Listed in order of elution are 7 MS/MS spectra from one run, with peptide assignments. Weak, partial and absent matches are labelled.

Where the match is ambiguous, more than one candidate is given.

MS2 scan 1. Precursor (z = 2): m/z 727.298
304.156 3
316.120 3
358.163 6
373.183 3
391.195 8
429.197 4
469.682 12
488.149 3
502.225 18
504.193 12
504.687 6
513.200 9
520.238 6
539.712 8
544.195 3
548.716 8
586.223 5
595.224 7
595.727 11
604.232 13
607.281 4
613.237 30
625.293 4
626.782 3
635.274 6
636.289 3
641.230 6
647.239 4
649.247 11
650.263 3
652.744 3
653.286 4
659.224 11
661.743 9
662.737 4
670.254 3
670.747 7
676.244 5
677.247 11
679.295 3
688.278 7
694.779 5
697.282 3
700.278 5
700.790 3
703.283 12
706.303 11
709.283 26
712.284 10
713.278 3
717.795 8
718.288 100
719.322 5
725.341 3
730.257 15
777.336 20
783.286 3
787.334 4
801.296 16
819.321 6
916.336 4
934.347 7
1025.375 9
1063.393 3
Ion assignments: no assignments
Match: unknown

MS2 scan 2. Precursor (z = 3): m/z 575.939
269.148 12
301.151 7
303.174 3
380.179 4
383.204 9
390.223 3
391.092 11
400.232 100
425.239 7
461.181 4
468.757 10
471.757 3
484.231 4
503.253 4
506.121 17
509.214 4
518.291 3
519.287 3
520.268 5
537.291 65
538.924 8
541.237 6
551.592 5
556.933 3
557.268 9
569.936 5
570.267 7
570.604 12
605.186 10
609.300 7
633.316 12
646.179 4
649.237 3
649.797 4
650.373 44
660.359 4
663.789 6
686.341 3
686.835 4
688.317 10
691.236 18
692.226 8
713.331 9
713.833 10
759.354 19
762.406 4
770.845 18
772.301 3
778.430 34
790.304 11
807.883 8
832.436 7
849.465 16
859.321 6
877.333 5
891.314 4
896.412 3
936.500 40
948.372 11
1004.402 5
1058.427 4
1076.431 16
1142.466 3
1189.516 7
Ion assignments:
- 303.17: y3 +GAR
- 400.23: y4 +P
- 537.29: y5 +H
- 269.15: y5²⁺
- 650.37: y6 +I
- 518.29: y10²⁺
- 633.32: y12²⁺ +DD
- 713.33: y13²⁺ +C(+57.02)
- 770.85: y14²⁺ +D
- 556.93: y15³⁺ +K
- 301.15: b3 +GKD
- 461.18: b4 +C(+57.02)
- 691.24: b6 +DD
- 1076.43: b10
- 1189.52: b11 +I
- 663.79: b12²⁺ +H
- 383.20: y4-NH3
- 520.27: y5-NH3
- 1058.43: b10-H2O
- 569.94: prec-H2O³⁺
- 570.27: prec-NH3³⁺
- 391.09: internal DC(+57.02)D
- 506.12: internal DC(+57.02)DD
- 570.60: prec-NH3³⁺ iso1
- 713.83: y13²⁺ iso1
Match: GKDC(+57.02)DDASAK(+27.99)IHPGAR
Estimated confidence: tentative, 55%
Competing matches: GKDC(+57.02)DDAS(+27.99)AKIHPGAR - doubtful, 30%
Protein: Saposin B-type domain-containing protein (XAT740_LOCUS39255, A0A815SNV8); Position in protein: 195-210

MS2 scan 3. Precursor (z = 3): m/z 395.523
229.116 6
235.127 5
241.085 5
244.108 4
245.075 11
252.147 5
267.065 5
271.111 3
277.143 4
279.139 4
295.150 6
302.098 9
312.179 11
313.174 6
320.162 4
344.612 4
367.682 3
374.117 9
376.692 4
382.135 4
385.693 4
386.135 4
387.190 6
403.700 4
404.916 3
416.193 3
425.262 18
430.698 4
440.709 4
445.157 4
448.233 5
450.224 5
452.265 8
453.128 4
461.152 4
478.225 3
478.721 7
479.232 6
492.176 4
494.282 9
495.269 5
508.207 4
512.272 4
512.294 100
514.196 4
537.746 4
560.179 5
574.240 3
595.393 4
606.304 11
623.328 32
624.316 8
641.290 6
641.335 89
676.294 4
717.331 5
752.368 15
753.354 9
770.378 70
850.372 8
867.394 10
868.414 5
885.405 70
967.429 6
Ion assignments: no assignments
Match: no reliable match

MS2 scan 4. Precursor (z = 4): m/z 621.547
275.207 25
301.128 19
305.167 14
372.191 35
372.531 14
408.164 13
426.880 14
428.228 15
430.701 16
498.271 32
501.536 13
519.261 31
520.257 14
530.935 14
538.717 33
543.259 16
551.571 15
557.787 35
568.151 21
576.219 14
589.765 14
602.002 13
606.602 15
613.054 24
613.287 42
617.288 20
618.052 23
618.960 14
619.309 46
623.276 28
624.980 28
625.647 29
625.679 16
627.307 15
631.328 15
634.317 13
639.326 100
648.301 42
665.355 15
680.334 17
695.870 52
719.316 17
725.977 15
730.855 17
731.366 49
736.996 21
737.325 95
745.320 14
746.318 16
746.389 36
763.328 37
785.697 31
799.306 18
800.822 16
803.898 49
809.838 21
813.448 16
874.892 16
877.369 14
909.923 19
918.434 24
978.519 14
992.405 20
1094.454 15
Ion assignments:
- 275.21: y2 +KK
- 557.79: y9²⁺
- 372.19: y9³⁺
- 639.33: y10²⁺ +Y
- 695.87: y11²⁺ +I
- 746.39: y12²⁺ +T
- 803.90: y13²⁺ +D
- 918.43: y15²⁺ +DN
- 909.92: y15-NH3²⁺
- 1094.45: b19-H2O²⁺
Match: VPGDFEDNDTIYHELAHHDKK selected as M+3
Estimated confidence: fairly confident, 90%
Intensity explained: 25%; Cleavages seen: 7 of 20

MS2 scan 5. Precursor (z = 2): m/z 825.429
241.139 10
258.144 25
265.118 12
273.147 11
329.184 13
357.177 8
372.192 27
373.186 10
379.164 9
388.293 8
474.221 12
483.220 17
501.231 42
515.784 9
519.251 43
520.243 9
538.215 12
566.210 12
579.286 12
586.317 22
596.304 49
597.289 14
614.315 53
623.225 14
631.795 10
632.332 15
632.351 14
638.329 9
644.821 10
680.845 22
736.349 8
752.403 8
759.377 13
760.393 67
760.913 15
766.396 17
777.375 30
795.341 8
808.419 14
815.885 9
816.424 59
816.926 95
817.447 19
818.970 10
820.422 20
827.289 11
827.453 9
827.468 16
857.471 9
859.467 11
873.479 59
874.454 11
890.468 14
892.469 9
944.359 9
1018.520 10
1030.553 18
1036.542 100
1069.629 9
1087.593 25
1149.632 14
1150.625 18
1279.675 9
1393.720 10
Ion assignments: no assignments
Match: unknown

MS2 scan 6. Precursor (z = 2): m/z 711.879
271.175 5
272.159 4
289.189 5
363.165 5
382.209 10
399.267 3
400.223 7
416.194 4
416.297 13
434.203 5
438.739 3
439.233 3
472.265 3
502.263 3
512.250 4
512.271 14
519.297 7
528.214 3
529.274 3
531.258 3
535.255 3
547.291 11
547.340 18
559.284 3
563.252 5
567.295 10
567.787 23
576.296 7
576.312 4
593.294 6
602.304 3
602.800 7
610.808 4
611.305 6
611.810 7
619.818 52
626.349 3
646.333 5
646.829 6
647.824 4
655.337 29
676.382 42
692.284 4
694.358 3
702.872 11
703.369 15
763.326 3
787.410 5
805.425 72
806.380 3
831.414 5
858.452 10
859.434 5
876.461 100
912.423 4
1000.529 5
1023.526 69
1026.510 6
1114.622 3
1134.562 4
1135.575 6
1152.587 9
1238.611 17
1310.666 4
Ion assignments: no assignments
Match: not identified

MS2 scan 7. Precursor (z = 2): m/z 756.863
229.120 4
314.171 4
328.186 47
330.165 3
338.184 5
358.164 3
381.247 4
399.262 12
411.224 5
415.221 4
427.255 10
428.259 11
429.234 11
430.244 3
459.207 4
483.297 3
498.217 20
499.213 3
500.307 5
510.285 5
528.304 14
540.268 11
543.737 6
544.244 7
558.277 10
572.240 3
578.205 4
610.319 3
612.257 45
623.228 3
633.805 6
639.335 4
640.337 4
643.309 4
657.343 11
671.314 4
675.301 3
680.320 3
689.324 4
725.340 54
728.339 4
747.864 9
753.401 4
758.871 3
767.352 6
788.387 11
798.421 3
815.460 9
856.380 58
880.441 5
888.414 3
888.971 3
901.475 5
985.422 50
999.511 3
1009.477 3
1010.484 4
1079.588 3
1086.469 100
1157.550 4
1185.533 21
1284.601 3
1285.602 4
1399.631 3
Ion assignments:
- 338.18: y2 +YR
- 498.22: y3 +C(+57.02)
- 612.26: y4 +N
- 725.34: y5 +L
- 856.38: y6 +M
- 985.42: y7 +E
- 1086.47: y8 +T
- 543.74: y8²⁺
- 1185.53: y9 +V
- 1284.60: y10 +V
- 1399.63: y11 +D
- 229.12: b2 +LD
- 328.19: b3 +V
- 427.26: b4 +V
- 528.30: b5 +T
- 657.34: b6 +E
- 788.39: b7 +M
- 901.48: b8 +L
- 633.81: y10-H2O²⁺
- 510.29: b5-H2O
- 639.34: b6-H2O
- 1157.55: b10-H2O
- 399.26: a4
- 500.31: a5
- 747.86: prec-H2O²⁺
- 314.17: internal DVV
- 330.17: internal VTE
- 415.22: internal DVVT
- 429.23: internal VVTE
- 1285.60: y10 iso1
Match: LDVVTEMLNC(+57.02)YR
Estimated confidence: leaning, 75%

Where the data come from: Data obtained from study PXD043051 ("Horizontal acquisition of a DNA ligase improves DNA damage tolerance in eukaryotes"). Sample organism: Adineta vaga. Sample details: material: whole animal soluble protein extract. Protease used: trypsin. Mass spectrometer used: timsTOF Pro.